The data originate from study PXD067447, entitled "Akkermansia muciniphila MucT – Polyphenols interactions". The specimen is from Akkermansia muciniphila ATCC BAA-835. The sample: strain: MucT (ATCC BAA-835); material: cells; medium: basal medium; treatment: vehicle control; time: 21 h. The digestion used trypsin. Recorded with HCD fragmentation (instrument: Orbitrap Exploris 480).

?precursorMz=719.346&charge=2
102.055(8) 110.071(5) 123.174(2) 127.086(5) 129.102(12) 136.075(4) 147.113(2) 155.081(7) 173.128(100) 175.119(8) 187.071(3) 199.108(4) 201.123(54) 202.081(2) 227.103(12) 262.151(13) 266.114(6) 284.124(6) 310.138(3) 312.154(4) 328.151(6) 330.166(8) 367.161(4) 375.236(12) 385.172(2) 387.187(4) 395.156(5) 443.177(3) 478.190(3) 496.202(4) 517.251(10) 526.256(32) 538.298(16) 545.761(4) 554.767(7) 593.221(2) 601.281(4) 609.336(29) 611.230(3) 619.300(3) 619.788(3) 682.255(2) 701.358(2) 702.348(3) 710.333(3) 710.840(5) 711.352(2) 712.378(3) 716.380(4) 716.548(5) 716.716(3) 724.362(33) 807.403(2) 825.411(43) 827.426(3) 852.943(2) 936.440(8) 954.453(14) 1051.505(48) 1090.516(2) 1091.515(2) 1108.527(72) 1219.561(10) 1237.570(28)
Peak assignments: 175.119 -> y1 +R, 262.151 -> y2 +S, 375.236 -> y3 +L, 538.298 -> y4 +Y, 609.336 -> y5 +A, 724.362 -> y6 +D, 825.411 -> y7 +T, 954.453 -> y8 +E, 1051.505 -> y9 +P, 526.256 -> y9++, 1108.527 -> y10 +G, 554.767 -> y10++, 1237.570 -> y11 +E, 201.123 -> b2 +SL, 330.166 -> b3 +E, 387.187 -> b4 +G, 807.403 -> y7-H2O, 936.440 -> y8-H2O, 517.251 -> y9-H2O++, 1090.516 -> y10-H2O, 545.761 -> y10-H2O++, 1219.561 -> y11-H2O, 312.154 -> b3-H2O, 173.128 -> a2, 710.840 -> precursor-NH3++, 127.086 -> int GP-CO, 155.081 -> int GP, 187.071 -> int EG, 199.108 -> int PE-CO, 227.103 -> int PE, 266.114 -> int EGP-H2O, 284.124 -> int EGP, 310.138 -> int PET-H2O, 328.151 -> int PET, 385.172 -> int GPET, 443.177 -> int PETD, 102.055 -> E immonium, 136.075 -> Y immonium, 1091.515 -> y10-H2O 13C
Likeliest peptide: SLEGPETDAYLSR
Confidence: 0.99
PTMs: none | Calculated monoisotopic mass: 1436.6783 Da | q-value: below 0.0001 | Source protein: Sel1 domain protein repeat-containing protein (Amuc_1404, B2UKV4) | Protein positions: 46-58 | Protein's organism: Akkermansia muciniphila